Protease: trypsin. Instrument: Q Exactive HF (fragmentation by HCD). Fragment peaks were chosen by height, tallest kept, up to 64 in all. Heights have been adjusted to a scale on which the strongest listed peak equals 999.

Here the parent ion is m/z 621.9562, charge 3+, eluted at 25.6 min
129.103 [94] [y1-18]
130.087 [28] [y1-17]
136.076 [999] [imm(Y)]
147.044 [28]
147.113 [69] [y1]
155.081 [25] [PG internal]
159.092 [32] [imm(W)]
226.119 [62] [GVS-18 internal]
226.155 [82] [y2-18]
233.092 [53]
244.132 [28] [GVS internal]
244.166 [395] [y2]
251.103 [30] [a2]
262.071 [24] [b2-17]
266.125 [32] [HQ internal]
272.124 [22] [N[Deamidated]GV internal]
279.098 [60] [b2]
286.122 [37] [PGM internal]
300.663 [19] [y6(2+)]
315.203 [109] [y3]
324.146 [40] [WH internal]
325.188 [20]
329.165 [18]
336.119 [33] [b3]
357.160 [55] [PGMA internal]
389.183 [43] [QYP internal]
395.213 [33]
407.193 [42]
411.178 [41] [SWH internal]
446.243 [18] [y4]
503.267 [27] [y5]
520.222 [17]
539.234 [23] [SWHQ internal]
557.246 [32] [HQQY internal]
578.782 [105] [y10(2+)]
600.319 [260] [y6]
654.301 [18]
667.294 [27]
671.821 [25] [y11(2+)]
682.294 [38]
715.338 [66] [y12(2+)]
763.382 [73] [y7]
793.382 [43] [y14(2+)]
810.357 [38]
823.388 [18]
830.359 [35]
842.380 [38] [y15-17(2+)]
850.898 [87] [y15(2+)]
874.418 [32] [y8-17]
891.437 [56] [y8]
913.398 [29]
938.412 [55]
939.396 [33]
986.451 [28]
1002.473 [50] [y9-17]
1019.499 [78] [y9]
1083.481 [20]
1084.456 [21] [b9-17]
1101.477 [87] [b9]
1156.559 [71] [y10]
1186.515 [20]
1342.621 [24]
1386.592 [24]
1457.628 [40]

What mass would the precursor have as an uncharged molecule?
1862.847 Da, obtained as 3 × (m/z − 1.00728).

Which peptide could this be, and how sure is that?
YN[Deamidated]GVSWHQQYPGMAPK, firm, 99%

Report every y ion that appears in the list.
y1, y2, y3, y4, y5, y6, y7, y8, y9, y10, y11, y12, y14 and y15.

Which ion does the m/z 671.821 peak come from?
m/z 671.821 represents y11(2+), namely the last 11 residues (WHQQYPGMAPK), charge 2+.

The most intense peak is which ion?
m/z 136.076, ion imm(Y), the immonium ion of tyrosine.

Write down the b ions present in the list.
b2, b3 and b9.